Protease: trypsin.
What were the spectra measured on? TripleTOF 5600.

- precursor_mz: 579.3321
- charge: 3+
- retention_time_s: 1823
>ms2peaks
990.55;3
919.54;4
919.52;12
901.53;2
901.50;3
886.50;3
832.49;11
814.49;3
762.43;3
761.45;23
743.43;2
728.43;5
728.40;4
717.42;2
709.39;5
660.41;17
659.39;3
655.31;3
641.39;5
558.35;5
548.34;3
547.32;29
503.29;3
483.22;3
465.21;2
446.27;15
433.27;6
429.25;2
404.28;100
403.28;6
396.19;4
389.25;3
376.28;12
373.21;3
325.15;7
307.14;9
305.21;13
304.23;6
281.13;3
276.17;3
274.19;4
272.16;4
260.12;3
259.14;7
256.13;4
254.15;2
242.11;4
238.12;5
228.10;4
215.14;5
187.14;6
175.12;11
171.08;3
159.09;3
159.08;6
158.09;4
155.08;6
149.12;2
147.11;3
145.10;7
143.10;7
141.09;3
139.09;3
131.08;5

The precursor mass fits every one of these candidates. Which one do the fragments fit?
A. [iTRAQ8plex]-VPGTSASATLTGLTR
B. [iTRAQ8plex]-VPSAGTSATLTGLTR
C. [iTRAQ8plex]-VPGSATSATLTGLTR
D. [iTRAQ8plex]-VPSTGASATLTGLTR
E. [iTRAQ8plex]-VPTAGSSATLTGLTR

A: [iTRAQ8plex]-VPGTSASATLTGLTR. Number of matched b and y ions: 13 for A, 11 for B, 11 for C, 11 for D and 10 for E.

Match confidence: secure, 99%
Assignments:
131.08: int(GT-CO)
155.08: int(PG)
158.09: y1-NH3
159.08: int(GT)
175.12: y1
187.14: int(TL-CO)
215.14: int(TL)
238.12: int(PGT-H2O)
242.11: int(TSA-H2O)
254.15: int(LTG-H2O)
256.13: int(PGT)
259.14: y2-NH3
260.12: int(TSA)
272.16: int(LTG)
276.17: y2
305.21: tag ion
373.21: int(SATL)
376.28: a1
389.25: y3
404.28: b1
429.25: y4-NH3
446.27: y4
547.32: y5
558.35: b3
641.39: b4-H2O
659.39: b4
660.41: y6
728.43: b5-H2O
743.43: y7-H2O
761.45: y7
814.49: y8-H2O
832.49: y8
886.50: b7-H2O
901.50: y9-H2O
919.52: y9
990.55: y10